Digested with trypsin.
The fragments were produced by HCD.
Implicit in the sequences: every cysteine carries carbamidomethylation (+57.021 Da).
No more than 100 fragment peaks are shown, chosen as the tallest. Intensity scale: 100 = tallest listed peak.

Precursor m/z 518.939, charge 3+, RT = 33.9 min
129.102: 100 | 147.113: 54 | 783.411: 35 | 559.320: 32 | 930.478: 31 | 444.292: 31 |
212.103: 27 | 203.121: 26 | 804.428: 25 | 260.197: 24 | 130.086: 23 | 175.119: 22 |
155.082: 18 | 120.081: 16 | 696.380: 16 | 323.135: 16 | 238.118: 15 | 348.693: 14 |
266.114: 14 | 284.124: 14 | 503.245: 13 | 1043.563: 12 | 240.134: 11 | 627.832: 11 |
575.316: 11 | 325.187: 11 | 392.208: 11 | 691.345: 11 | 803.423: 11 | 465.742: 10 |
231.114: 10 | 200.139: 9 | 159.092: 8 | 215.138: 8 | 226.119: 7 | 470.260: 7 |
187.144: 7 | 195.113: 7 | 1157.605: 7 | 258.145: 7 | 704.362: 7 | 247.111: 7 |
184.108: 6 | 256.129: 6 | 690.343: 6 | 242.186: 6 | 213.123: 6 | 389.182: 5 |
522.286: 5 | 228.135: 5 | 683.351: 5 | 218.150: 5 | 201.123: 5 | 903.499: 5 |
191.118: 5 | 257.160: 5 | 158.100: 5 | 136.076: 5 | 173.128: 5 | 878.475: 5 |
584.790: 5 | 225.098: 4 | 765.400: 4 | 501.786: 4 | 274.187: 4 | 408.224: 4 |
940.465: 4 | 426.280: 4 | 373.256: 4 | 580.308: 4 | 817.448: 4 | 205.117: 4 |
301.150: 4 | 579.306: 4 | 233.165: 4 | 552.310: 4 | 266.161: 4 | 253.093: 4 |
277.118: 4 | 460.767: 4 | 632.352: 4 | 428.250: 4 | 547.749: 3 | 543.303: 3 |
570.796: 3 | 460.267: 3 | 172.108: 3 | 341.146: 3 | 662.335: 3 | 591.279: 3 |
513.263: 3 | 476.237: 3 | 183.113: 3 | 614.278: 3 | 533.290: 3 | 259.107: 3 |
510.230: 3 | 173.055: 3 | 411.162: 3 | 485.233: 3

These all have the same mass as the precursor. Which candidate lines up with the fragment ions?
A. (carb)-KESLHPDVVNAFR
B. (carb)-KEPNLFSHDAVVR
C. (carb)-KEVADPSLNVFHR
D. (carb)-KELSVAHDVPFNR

Best fit: B
Matched b and y ions: 4 for A, 18 for B, 4 for C and 6 for D.

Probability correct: 99%
Fragment assignments: F immonium at 120.081; b1 at 172.108; y1 at 175.119; y2-NH3 at 257.160; y2 at 274.187; b2-NH3 at 284.124; b2 at 301.150; int EPN-H2O at 323.135; int PNL at 325.187; int EPN at 341.146; y6 2+ at 348.693; y3 at 373.256; y7 2+ at 392.208; int SHDA at 411.162; y4-H2O at 426.280; y4 at 444.292; y8 2+ at 465.742; prec-NH3 3+ at 513.263; y9 2+ at 522.286; b9-NH3 2+ at 547.749; y5 at 559.320; y10-NH3 2+ at 570.796; y10 2+ at 579.306; y11 2+ at 627.832; y12-H2O 2+ at 683.351; y6 at 696.380; y7-H2O at 765.400; y7 at 783.411; y8 at 930.478; y9 at 1043.563; y10 at 1157.605